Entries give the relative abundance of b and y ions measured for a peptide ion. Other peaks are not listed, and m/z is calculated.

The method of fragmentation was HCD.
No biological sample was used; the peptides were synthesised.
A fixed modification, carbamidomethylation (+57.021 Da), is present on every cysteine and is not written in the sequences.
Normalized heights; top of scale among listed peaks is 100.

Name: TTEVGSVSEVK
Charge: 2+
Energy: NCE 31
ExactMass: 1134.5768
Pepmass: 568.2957
mz_values: [147.1128, 203.1026, 246.1812, 332.1452, 375.2238, 431.2137, 462.2558, 561.3243, 648.3563, 705.3777, 804.4462, 933.4888, 1034.5364]
intensity_values: [8, 33, 14, 21, 2, 3, 20, 8, 14, 100, 58, 73, 3]
ann: ["y1", "b2", "y2", "b3", "y3", "b4", "y4", "y5", "y6", "y7", "y8", "y9", "y10"]

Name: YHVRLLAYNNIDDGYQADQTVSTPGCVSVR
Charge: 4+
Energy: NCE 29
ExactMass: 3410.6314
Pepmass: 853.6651
mz_values: [175.1190, 301.1295, 361.2194, 387.7000, 438.2238, 565.8089, 622.8304, 677.3399, 679.3724, 774.3927, 784.3732, 822.9101, 875.4404, 904.4418, 962.4724, 968.4710, 1003.9896, 1016.5676, 1061.5408, 1125.5323, 1130.6106]
intensity_values: [14, 10, 9, 30, 8, 19, 44, 15, 14, 100, 12, 25, 29, 14, 77, 20, 13, 21, 28, 15, 13]
ann: ["y1", "b2", "y3", "y7^2+", "y8^2+", "b9^2+", "b10^2+", "y6", "b11^2+", "y7", "b20^3+", "b14^2+", "y8", "b15^2+", "y9", "b16^2+", "b17^2+", "b8", "y10", "b19^2+", "b9"]

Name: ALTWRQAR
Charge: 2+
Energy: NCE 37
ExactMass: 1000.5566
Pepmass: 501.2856
mz_values: [175.1190, 185.1284, 246.1561, 265.6615, 286.1761, 358.7012, 374.2146, 378.7112, 409.2250, 465.7670, 530.3157, 628.3566, 756.4152, 817.4427, 827.4523]
intensity_values: [100, 38, 5, 3, 9, 7, 18, 8, 12, 7, 2, 8, 18, 4, 14]
ann: ["y1", "b2", "y2", "y4^2+", "b3", "y5^2+", "y3", "b6^2+", "y6^2+", "y7^2+", "y4", "b5", "b6", "y6", "b7"]

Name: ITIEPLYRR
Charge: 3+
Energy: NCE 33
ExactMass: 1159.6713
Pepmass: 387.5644
mz_values: [175.1190, 215.1390, 247.6453, 304.1874, 331.2201, 352.7137, 417.2350, 473.7771, 494.2834, 524.3009, 554.3184, 607.3674, 704.4202, 833.4628, 946.5469]
intensity_values: [30, 32, 1, 1, 2, 100, 22, 31, 5, 63, 1, 4, 22, 7, 1]
ann: ["y1", "b2", "y3^2+", "y4^2+", "y2", "y5^2+", "y6^2+", "y7^2+", "y3", "y8^2+", "b5", "y4", "y5", "y6", "y7"]

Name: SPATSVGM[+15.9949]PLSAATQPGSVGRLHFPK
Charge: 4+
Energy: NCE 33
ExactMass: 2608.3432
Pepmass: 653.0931
mz_values: [147.1128, 185.0921, 244.1656, 256.1292, 357.1768, 391.2340, 444.2089, 543.2773, 589.3284, 597.8408, 600.2988, 621.6794, 661.8701, 712.3939, 747.3342, 747.9124, 783.4310, 826.9470, 841.4443, 932.0154, 1194.6742]
intensity_values: [37, 28, 75, 17, 10, 15, 7, 10, 13, 78, 62, 14, 13, 34, 90, 26, 43, 100, 8, 22, 51]
ann: ["y1", "b2", "y2", "b3", "b4", "y3", "b5", "b6", "y17^3+", "y11^2+", "b7", "y18^3+", "y12^2+", "y13^2+", "b8", "y14^2+", "y15^2+", "y16^2+", "y25^3+", "y18^2+", "y11"]

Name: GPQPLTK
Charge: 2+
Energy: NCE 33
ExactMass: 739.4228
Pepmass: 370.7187
mz_values: [147.1128, 155.0815, 248.1605, 361.2445, 380.1928, 493.2769, 594.3246]
intensity_values: [67, 4, 49, 100, 80, 26, 8]
ann: ["y1", "b2", "y2", "y3", "b4", "b5", "b6"]

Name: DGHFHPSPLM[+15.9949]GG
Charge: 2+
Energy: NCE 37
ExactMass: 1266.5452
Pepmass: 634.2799
mz_values: [133.0608, 280.0962, 310.1146, 389.6670, 438.1934, 457.1830, 490.2330, 494.7354, 594.2419, 674.3178, 691.2947, 778.3267, 988.4636]
intensity_values: [9, 52, 37, 60, 33, 34, 28, 21, 100, 11, 8, 50, 24]
ann: ["y2", "y3", "b3", "b7^2+", "b8^2+", "b4", "y5", "b9^2+", "b5", "y7", "b6", "b7", "b9"]

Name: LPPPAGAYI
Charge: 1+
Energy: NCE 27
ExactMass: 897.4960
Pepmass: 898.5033
mz_values: [211.1441, 308.1969, 405.2496, 476.2867, 533.3082, 591.3137, 604.3453, 688.3665, 767.4086, 785.4192]
intensity_values: [13, 7, 3, 4, 5, 7, 14, 100, 14, 70]
ann: ["b2", "b3", "b4", "b5", "b6", "y6", "b7", "y7", "b8", "y8"]

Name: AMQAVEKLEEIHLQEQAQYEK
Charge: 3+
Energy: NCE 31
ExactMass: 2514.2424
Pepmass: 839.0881
mz_values: [147.1128, 203.0849, 220.1130, 276.1554, 331.1435, 402.1806, 439.2187, 501.2490, 565.2816, 567.2773, 630.2916, 637.3122, 638.3144, 690.3530, 693.8542, 746.8951, 758.3755, 758.3865, 766.3730, 810.9243, 822.8969, 871.4706, 875.4456, 879.4388, 895.4156, 939.4749, 943.4863, 974.9935, 1000.5132, 1008.0076, 1023.4742, 1039.0228, 1057.5419, 1093.0604, 1120.5544, 1129.5558, 1136.5582, 1157.0897, 1242.6399, 1273.6172, 1379.6987, 1386.7012, 1492.7828, 1515.7438, 1644.7864, 1757.8705]
intensity_values: [43, 38, 6, 30, 100, 77, 55, 23, 4, 22, 13, 41, 29, 25, 19, 7, 9, 9, 54, 7, 10, 16, 8, 36, 35, 11, 29, 11, 12, 39, 53, 10, 28, 32, 10, 25, 65, 8, 21, 42, 7, 10, 3, 8, 7, 5]
ann: ["y1", "b2", "y3^2+", "y2", "b3", "b4", "y3", "b5", "b10^2+", "y4", "b6", "y10^2+", "y5", "b12^2+", "y11^2+", "b13^2+", "y12^2+", "b7", "y6", "b14^2+", "y13^2+", "b8", "b15^2+", "y14^2+", "y7", "b16^2+", "y15^2+", "b17^2+", "b9", "y16^2+", "y8", "b18^2+", "y17^2+", "y18^2+", "b19^2+", "b10", "y9", "y19^2+", "b11", "y10", "b12", "y11", "b13", "y12", "y13", "y14"]

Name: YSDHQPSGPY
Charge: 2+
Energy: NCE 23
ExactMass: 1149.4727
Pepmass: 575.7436
mz_values: [182.0812, 251.1026, 279.1339, 336.1554, 366.1296, 423.1874, 436.6803, 450.6960, 485.2067, 494.2120, 503.1885, 520.2402, 631.2471, 648.2988, 728.2998, 785.3577, 815.3318, 872.3533, 900.3846, 969.4061, 987.4166]
intensity_values: [11, 28, 100, 50, 7, 8, 5, 3, 42, 24, 18, 99, 98, 13, 6, 9, 38, 82, 52, 8, 53]
ann: ["y1", "b2", "y2", "y3", "b3", "y4", "b8^2+", "y8^2+", "b9^2+", "y9^2+", "b4", "y5", "b5", "y6", "b6", "y7", "b7", "b8", "y8", "b9", "y9"]